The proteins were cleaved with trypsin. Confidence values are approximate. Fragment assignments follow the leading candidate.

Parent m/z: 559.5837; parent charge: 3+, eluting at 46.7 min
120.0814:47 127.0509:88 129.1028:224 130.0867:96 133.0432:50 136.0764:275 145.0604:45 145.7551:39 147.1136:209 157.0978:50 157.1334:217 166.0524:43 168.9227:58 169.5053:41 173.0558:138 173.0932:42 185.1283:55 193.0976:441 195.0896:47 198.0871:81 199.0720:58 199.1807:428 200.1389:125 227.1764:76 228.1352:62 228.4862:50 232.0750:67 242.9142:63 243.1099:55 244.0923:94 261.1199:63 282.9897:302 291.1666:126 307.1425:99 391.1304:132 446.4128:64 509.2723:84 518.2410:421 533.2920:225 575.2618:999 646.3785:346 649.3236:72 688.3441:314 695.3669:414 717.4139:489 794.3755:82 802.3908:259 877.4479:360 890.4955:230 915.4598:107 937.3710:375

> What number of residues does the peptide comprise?
It contains 15 residues.

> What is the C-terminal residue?
Lysine (K)

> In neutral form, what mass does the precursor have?
From (m/z − 1.00728) × 3 we get 1675.729 Da.

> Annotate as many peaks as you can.
129.1028 y1-H2O+, 130.0867 y1-NH3+, 133.0432 imm C(cam), 145.0604 a2+, 147.1136 y1+, 173.0558 b2+, 244.0923 b3+, 307.1425 y2+, 391.1304 int. QDM(+15.99), 518.2410 y4+, 575.2618 y5+, 688.3441 y6+, 802.3908 y7+, 915.4598 y8+

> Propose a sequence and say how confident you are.
GDAQDM(+15.99)QLNIGPNC(+57.02)K, 0.99

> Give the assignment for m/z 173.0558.
That's b2+ at m/z 173.0558, in other words the first 2 residues (GD), charge 1+.